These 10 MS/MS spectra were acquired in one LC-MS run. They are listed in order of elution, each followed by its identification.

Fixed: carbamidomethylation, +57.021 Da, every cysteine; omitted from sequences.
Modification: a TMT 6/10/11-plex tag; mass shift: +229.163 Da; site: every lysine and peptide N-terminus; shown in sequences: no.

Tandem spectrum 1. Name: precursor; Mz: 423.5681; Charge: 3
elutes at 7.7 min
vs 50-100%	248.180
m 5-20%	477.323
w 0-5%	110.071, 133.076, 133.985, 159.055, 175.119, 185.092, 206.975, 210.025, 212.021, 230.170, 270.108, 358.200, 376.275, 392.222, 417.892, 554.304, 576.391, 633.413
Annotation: y1 (175.12), y4 (554.30), b4++ (358.20), parent-NH3+++ (417.89), imm H (110.07), cleaved tag (230.17)
Possible identities:
  VDRDHIER | 90%

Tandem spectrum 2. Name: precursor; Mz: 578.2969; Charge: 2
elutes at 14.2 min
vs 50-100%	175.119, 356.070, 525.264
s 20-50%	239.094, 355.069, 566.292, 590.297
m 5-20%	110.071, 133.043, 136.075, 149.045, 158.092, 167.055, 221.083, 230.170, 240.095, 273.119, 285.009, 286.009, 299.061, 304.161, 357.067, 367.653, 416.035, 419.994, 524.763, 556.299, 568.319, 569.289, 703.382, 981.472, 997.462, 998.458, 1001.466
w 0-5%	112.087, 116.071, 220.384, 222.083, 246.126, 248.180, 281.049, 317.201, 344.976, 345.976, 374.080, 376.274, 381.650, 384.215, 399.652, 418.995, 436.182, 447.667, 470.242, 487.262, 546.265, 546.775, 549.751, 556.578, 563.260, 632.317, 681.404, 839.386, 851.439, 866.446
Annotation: y1 (175.12), y4 (566.29), y7 (839.39), b1 (317.20), b4 (590.30), b5 (703.38), b6 (866.45), b7 (981.47), y1-NH3 (158.09), y2-NH3 (273.12), y3-NH3 (436.18), parent-H2O++ (569.29), imm R-NH3 (112.09), imm Y (136.08), cleaved tag (230.17)
Possible identities:
  SSADIYDR | 95%

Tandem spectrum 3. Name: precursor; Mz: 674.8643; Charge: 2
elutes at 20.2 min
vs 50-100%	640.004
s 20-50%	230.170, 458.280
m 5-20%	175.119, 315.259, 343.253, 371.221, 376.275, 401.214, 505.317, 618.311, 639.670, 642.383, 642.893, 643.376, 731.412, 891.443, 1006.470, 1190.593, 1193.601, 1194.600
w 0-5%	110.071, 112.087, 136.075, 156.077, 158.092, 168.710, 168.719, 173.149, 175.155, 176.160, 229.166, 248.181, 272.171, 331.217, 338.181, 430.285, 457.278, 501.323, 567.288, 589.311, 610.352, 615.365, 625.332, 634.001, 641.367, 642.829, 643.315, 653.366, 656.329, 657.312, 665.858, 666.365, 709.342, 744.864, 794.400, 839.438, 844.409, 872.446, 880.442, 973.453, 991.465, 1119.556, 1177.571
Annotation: y1 (376.28), y2 (505.32), y4 (731.41), y5 (891.44), y6 (1006.47), b1 (343.25), b2 (458.28), b3 (618.31), b5 (844.41), b6 (973.45), a1 (315.26), a2 (430.29), parent-H2O++ (665.86), cleaved tag (230.17), parent-H2O++ isotope (666.37)
Possible identities:
  IDCPEEK | 99%

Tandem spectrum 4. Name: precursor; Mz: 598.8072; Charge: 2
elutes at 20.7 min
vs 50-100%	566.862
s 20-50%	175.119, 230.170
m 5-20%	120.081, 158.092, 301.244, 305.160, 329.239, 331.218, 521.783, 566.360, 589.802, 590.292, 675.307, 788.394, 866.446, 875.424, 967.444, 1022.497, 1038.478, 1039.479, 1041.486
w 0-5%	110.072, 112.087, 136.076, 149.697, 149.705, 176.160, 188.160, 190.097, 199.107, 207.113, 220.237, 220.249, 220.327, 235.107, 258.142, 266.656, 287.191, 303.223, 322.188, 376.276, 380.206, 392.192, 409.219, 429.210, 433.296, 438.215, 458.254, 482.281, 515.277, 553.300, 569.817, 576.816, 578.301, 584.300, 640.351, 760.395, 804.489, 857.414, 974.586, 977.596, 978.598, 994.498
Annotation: y1 (175.12), y2 (322.19), y3 (409.22), b1 (287.19), b3 (458.25), b4 (515.28), b5 (675.31), b6 (788.39), b7 (875.42), b8 (1022.50), y1-NH3 (158.09), y2-NH3 (305.16), y3-NH3 (392.19), b7-H2O (857.41), a6 (760.40), a8 (994.50), parent-H2O++ (589.80), parent-NH3++ (590.29), imm R-NH3 (112.09), imm F (120.08), cleaved tag (230.17)
Possible identities:
  GGNGCLSFR | 99%

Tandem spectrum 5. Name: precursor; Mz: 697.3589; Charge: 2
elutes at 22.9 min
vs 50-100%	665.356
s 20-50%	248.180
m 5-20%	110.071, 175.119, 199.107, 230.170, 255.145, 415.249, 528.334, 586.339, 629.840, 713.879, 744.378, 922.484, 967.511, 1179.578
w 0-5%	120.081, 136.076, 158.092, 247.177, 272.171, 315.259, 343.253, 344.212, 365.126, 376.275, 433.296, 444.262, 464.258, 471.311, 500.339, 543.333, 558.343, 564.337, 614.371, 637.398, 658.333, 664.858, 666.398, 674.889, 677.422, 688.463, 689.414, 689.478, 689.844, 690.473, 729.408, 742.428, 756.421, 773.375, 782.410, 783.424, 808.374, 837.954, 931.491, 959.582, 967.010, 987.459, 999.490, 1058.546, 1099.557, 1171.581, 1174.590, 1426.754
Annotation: y1 (175.12), y2 (272.17), y6 (808.37), b1 (343.25), b2 (471.31), b3 (586.34), y1-NH3 (158.09), y2-NH3 (255.15), y6-CH4SO (744.38), y8-CH4SO (987.46), b7-CH4SO (1058.55), a1 (315.26), a3 (558.34), parent-CH4SO++ (665.36), imm F (120.08), cleaved tag (230.17)
Possible identities:
  LQDM[+15.9949]NFQPR | 90%

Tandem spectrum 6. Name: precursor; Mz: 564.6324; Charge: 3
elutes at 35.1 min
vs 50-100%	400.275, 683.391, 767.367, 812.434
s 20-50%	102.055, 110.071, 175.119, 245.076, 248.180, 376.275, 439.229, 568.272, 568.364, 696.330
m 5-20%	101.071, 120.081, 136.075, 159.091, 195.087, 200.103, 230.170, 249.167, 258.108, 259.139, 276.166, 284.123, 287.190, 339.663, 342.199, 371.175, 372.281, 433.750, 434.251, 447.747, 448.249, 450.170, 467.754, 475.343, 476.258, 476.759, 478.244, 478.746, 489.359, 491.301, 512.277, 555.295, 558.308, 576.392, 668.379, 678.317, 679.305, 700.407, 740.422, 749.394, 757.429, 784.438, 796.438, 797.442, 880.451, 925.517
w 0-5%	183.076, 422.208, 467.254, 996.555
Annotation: y1 (175.12), y2 (276.17), y3 (439.23), y4 (568.27), y5 (696.33), y6 (767.37), y7 (880.45), b1 (287.19), b2 (400.28), b4 (568.36), b5 (683.39), b6 (812.43), b7 (925.52), b8 (996.56), y2-NH3 (259.14), y5-H2O (678.32), y5-NH3 (679.31), y5-H2O++ (339.66), a2 (372.28), a6 (784.44), AQ internal (200.10), DE internal (245.08), QE internal (258.11), PAD internal (284.12), imm Q (101.07), imm E (102.06), imm Y (136.08), cleaved tag (230.17)
Possible identities:
  GLPADELAQEYTR | 99%

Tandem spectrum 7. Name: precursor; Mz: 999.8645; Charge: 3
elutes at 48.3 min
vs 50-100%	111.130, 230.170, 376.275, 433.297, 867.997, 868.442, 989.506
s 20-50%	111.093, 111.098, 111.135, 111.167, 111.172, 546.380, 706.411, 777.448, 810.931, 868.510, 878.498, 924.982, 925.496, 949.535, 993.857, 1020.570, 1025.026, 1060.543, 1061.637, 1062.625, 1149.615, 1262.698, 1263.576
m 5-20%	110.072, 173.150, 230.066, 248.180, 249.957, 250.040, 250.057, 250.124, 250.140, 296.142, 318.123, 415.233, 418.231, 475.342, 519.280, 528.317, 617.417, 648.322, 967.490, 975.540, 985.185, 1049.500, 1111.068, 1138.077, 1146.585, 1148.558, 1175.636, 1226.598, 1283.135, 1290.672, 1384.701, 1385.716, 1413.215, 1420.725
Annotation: y1 (376.28), y2 (433.30), y3 (546.38), y4 (706.41), y5 (777.45), y6 (878.50), y7 (949.54), y8 (1020.57), y9 (1149.62), y10 (1262.70), y12++ (868.00), y17++ (1175.64), y19++ (1290.67), b2 (418.23), b3 (519.28), b4 (648.32), b7 (1049.50), b8 (1148.56), b10++ (810.93), b11++ (868.44), b12++ (924.98), b13++ (989.51), b14++ (1025.03), b15++ (1060.54), b16++ (1111.07), b17++ (1146.59), b18++ (1226.60), b19++ (1283.14), b17-NH3++ (1138.08), parent-H2O+++ (993.86), cleaved tag (230.17)
Possible identities:
  GMTECQLVDKDIEAATACLGK | 99%

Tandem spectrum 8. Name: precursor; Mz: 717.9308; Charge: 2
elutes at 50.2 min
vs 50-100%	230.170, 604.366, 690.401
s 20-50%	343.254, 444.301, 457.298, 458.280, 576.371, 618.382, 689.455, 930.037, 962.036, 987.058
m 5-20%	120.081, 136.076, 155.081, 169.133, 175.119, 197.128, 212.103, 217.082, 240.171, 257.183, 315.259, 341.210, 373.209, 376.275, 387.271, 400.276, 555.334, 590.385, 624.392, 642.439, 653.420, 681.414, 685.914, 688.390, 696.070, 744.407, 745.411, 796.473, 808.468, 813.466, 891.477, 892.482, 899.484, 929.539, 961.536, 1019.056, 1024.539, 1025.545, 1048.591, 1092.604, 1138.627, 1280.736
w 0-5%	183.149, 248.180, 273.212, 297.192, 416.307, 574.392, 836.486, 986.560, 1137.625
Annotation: y1 (175.12), y3 (387.27), y7 (892.48), y9 (1092.60), b1 (343.25), b4 (642.44), b7 (1048.59), a1 (315.26), imm Y (136.08), cleaved tag (230.17)
Possible identities:
  LSLVYQDLVR | 90%

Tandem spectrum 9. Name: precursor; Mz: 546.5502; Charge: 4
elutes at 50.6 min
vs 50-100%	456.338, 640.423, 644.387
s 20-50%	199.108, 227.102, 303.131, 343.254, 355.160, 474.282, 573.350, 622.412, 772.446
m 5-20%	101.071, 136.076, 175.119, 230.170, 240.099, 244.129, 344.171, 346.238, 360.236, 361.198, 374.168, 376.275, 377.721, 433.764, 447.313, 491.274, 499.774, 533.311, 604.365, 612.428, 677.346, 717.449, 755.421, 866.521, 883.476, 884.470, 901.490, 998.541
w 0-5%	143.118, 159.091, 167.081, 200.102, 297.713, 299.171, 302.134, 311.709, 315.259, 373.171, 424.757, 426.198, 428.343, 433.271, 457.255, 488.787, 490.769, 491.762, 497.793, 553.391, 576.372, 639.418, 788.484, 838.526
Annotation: y1 (376.28), y2 (447.31), y7++ (533.31), b5 (677.35), imm Y (136.08), cleaved tag (230.17)
Possible identities:
  FGADGLDNVDYINLAK | 90%

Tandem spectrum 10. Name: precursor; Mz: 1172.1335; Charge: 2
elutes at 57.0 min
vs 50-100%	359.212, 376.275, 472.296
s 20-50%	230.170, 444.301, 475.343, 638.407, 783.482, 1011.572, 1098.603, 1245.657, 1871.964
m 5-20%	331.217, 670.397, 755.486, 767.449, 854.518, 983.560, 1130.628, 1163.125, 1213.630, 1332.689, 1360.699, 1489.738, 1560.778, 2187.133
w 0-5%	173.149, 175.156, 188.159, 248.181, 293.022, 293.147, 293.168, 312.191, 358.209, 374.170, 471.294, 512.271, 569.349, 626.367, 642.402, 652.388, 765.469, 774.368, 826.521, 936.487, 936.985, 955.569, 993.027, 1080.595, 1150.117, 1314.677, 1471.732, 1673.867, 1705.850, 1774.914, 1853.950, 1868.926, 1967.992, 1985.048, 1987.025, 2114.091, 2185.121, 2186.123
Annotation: y1 (376.28), y2 (475.34), y3 (638.41), y4 (767.45), y6 (1011.57), y7 (1098.60), y8 (1213.63), y9 (1360.70), y10 (1489.74), y11 (1560.78), y12 (1673.87), y13 (1774.91), y14 (1871.96), y14++ (936.49), y15 (1985.05), y15++ (993.03), b1 (359.21), b2 (472.30), b3 (569.35), b4 (670.40), b5 (783.48), b6 (854.52), b7 (983.56), b8 (1130.63), b9 (1245.66), b10 (1332.69), b13 (1705.85), b14 (1868.93), b15 (1967.99), y7-H2O (1080.60), y10-H2O (1471.73), y14-H2O (1853.95), b4-H2O (652.39), b5-H2O (765.47), b10-H2O (1314.68), a1 (331.22), a2 (444.30), a4 (642.40), a5 (755.49), a6 (826.52), a7 (955.57), parent-H2O++ (1163.13), LPT internal (312.19), PFE internal (374.17), PTLAE internal (512.27), cleaved tag (230.17), y14++ isotope (936.99)
Possible identities:
  ELPTLAEFDSPFEYVK | 99%

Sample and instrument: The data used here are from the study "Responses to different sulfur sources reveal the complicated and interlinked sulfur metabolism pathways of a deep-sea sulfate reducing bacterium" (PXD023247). Source organism: Oceanidesulfovibrio marinus. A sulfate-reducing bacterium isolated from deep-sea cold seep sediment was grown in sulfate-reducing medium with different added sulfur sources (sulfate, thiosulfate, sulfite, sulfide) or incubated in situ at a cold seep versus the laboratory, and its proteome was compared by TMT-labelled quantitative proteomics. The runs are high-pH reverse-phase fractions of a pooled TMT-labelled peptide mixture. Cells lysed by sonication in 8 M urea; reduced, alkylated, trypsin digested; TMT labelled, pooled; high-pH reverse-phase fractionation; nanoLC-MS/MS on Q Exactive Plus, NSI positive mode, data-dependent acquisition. Protein cleavage by trypsin. MS2 spectra: HCD, acquired on Q Exactive Plus.